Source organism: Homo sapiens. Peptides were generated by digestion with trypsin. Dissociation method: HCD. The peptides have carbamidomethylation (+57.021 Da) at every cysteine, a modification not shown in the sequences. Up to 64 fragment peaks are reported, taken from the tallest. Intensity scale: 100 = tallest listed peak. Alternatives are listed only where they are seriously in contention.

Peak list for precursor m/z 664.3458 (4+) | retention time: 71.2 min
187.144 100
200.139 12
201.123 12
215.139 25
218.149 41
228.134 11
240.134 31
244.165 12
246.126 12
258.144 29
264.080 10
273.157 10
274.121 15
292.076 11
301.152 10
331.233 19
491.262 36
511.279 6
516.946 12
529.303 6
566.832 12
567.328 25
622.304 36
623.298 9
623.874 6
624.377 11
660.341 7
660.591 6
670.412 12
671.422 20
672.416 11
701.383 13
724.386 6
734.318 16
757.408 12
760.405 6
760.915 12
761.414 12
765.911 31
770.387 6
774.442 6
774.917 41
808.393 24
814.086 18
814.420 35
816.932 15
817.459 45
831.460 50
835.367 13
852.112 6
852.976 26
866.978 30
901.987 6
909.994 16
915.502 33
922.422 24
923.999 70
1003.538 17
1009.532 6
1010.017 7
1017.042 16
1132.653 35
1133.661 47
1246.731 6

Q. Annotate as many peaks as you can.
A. 187.14 a2; 924.00 b17(2+); 831.46 b15(2+); 774.92 b14(2+); 218.15 y2; 491.26 y4; 622.30 y5; 814.42 y21(3+) 13C; 915.50 b8; 765.91 b14-H2O(2+); 240.13 int GIS-H2O; 866.98 b16(2+); 258.14 int GIS; 215.14 b2; 922.42 y7; 808.39 y6; 331.23 y3; 814.09 y21(3+); 1017.04 b18(2+); 274.12 int CL; 200.14 y2-H2O; 516.95 b14(3+); 246.13 int CL-CO; 201.12 y2-NH3; 292.08 int MC; 760.41 y13(2+)

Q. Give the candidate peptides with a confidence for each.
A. {"TLKRLGMDGYRGISLANWMCLAK": "99%"}

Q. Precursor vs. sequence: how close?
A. The m/z should be 664.3486 in theory, so the error is -4.3 ppm.

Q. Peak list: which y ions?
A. y2, y3, y4, y5, y6, y7, y13 and y21.

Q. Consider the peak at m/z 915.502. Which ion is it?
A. The signal at m/z 915.502 corresponds to b8, namely the first 8 residues (TLKRLGMD), charge 1+.

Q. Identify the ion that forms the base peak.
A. The annotation at m/z 187.144 is a2, which stands for the first 2 residues (TL), charge 1+, minus CO.